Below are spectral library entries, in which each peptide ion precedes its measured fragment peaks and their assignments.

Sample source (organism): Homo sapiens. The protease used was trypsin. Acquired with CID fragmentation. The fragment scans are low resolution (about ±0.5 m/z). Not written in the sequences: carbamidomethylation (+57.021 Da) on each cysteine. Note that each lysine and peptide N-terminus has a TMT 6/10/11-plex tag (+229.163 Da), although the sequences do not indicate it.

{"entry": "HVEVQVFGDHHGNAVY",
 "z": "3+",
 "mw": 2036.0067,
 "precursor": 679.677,
 "moz": [281.05, 298.14, 343.24, 347.74, 356.19, 376.22, 397.77, 411.77, 461.25, 461.91, 468.15, 503.62, 534.84, 536.05, 553.53, 558.62, 561.08, 562.69, 576.95, 580.29, 585.42, 586.30, 587.29, 589.13, 595.35, 604.36, 608.15, 610.05, 613.47, 616.17, 617.30, 619.37, 620.50, 657.76, 660.13, 661.48, 663.35, 664.34, 665.12, 666.11, 667.70, 670.95, 689.10, 694.24, 757.88, 786.89, 788.10, 822.29, 836.30, 843.71, 865.35, 869.82, 879.02, 886.28, 903.27, 912.31, 921.33, 928.58, 935.25, 969.30, 970.37, 1116.29, 1117.37, 1215.51],
 "intensity": [3, 3, 2, 4, 2, 2, 3, 25, 15, 3, 2, 2, 2, 3, 3, 3, 2, 21, 11, 5, 2, 100, 4, 2, 7, 9, 2, 57, 7, 2, 2, 66, 4, 3, 2, 3, 2, 3, 2, 2, 4, 6, 2, 7, 8, 2, 3, 5, 3, 4, 2, 3, 27, 2, 2, 2, 5, 17, 2, 7, 3, 7, 3, 3],
 "ann": ["y2", "", "", "", "", "", "", "b5++", "b6++", "", "", "", "", "", "", "y10++", "", "b13+++", "", "", "", "b14+++", "", "", "", "", "", "", "", "", "", "b15+++", "", "", "y6", "", "", "", "", "", "", "", "", "b4", "b11++", "", "", "b5", "", "", "", "", "b14++", "", "", "y8", "b6", "b15++", "", "y9", "y9 isotope", "y10", "y10 isotope", "y11"]}
Probability correct: 0.99

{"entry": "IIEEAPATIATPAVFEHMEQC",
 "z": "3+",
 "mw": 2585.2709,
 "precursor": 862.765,
 "moz": [289.05, 307.17, 343.27, 376.25, 456.29, 518.98, 569.34, 575.50, 584.62, 602.23, 620.16, 624.62, 670.60, 675.04, 682.42, 701.49, 704.14, 710.20, 754.56, 767.65, 776.51, 785.34, 786.39, 792.09, 795.02, 797.66, 804.16, 819.15, 827.28, 830.36, 831.34, 832.06, 832.73, 833.44, 838.87, 841.07, 842.30, 845.34, 846.71, 847.87, 850.03, 851.13, 854.04, 911.06, 980.22, 981.25, 1011.14, 1036.37, 1050.16, 1076.54, 1079.34, 1097.82, 1132.19, 1141.21, 1150.21, 1205.37, 1247.41, 1248.43, 1249.61, 1339.75, 1340.73, 1349.56, 1446.66, 1447.80],
 "intensity": [4, 7, 11, 5, 14, 9, 29, 34, 8, 4, 30, 12, 27, 6, 35, 4, 7, 8, 5, 8, 7, 15, 6, 5, 6, 12, 13, 5, 6, 5, 4, 5, 4, 4, 4, 4, 5, 19, 4, 85, 7, 29, 8, 4, 8, 5, 5, 7, 5, 14, 5, 4, 4, 100, 5, 72, 12, 17, 4, 5, 6, 5, 4, 6],
 "ann": ["y2-H2O", "", "b1", "", "b2", "", "", "y9++ or b9-H2O++", "", "", "b10++", "y10++", "b11++", "", "", "", "y5", "y12++", "b13++", "", "", "b5", "b5 isotope", "", "b14-H2O++", "", "b14++", "", "", "", "", "", "", "", "", "", "", "", "", "", "", "", "", "", "y7", "y7 isotope", "", "", "", "b18++", "y8", "", "", "", "", "", "y10", "", "", "b11", "", "", "", ""]}
Probability correct: 0.99

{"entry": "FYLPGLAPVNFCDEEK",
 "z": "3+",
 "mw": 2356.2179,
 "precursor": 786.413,
 "moz": [311.22, 376.23, 377.27, 460.53, 461.22, 496.14, 496.84, 505.16, 528.82, 540.29, 544.65, 585.97, 624.08, 634.19, 645.23, 653.24, 654.29, 675.30, 680.05, 680.76, 683.73, 684.38, 689.56, 704.79, 715.43, 716.30, 719.53, 725.23, 729.51, 731.08, 732.74, 737.90, 742.90, 749.26, 750.42, 756.93, 764.56, 768.27, 769.13, 773.05, 774.94, 777.74, 807.24, 808.29, 853.16, 857.36, 868.55, 909.22, 910.20, 920.30, 921.34, 928.40, 991.42, 992.42, 993.57, 1049.52, 1056.38, 1057.32, 1170.43, 1171.55, 1188.73, 1294.41, 1366.51, 1367.56],
 "intensity": [11, 40, 10, 20, 15, 12, 9, 16, 7, 7, 9, 13, 8, 12, 10, 34, 20, 31, 20, 9, 89, 82, 11, 8, 9, 9, 37, 67, 16, 8, 9, 9, 12, 20, 12, 7, 9, 8, 11, 9, 22, 21, 18, 15, 13, 14, 9, 24, 27, 20, 15, 9, 96, 100, 14, 9, 11, 9, 9, 11, 10, 9, 10, 16],
 "ann": ["", "y1", "y1 isotope", "", "", "", "", "y2", "y6++", "b2", "b8++", "", "", "y3", "", "b3", "", "", "", "", "y9++", "", "", "", "", "", "y10++", "b11++", "", "", "", "", "", "y4", "y4 isotope", "", "", "", "", "", "", "", "b5", "", "", "", "", "y5", "", "b6", "b6 isotope", "", "b7 or b15++", "", "", "", "y6", "y6 isotope", "y7", "", "", "", "y9", ""]}
Probability correct: 0.99